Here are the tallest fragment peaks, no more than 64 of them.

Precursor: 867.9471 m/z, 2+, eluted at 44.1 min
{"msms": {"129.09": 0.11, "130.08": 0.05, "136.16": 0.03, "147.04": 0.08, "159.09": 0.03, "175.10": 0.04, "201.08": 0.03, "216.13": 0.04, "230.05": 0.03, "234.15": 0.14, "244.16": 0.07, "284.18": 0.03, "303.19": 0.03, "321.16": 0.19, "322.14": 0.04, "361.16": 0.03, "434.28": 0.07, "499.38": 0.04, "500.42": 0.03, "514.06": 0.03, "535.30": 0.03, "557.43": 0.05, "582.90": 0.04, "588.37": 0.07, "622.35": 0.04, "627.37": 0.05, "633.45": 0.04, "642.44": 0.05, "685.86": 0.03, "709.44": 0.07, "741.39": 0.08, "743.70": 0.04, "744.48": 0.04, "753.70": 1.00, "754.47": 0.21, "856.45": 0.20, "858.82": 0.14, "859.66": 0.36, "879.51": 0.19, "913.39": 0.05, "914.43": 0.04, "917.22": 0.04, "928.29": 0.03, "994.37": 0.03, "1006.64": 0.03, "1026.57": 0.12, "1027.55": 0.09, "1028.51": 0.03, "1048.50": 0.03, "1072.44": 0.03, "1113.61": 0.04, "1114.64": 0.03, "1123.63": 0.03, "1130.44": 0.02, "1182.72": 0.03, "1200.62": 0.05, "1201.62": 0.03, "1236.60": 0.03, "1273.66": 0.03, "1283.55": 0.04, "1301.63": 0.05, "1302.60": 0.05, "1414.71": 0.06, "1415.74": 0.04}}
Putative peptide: NDLRIEDGISSTLSSK
Confidence: 99%
Modified residues: none
Molecular formula: C71H123N21O29
Theoretical neutral mass: 1733.8796 Da
Precursor error: +0.1 ppm
Bond coverage: 13 of 15
Protein: Leucine zipper protein 1 (Luzp1, Q8R4U7)
Residues: 239-254
Taxon: Mus musculus
Observed mass: 1733.880 Da
Assigned peaks:
y1-H2O	129.09
y1	147.04
y2-H2O	216.13
b2	230.05
y2	234.15
y3-H2O	303.19
y3	321.16
y4	434.28
b4	499.38
y5	535.30
y6	622.35
y7	709.44
b6	741.39
y14(2+)	753.70
b7	856.45
prec-H2O(2+)	858.82
y9	879.51
b8	913.39
b9	1026.57
b9 13C	1027.55
b10	1113.61
b10 13C	1114.64
y11	1123.63
b11-H2O	1182.72
b11	1200.62
b11 13C	1201.62
y12	1236.60
a12	1273.66
b12-H2O	1283.55
b12	1301.63
b12 13C	1302.60
b13	1414.71
b13 13C	1415.74

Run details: Species sampled: Mus musculus. The sample: strain: TX1072 female embryonic stem cell line or derived clone; material: embryonic stem cell nuclear extract; extract: anti-FLAG immunoprecipitation, on-bead digest. The proteins had been digested by trypsin. Setup: Orbitrap Fusion, HCD. The fragment scans are low resolution (about ±0.5 m/z).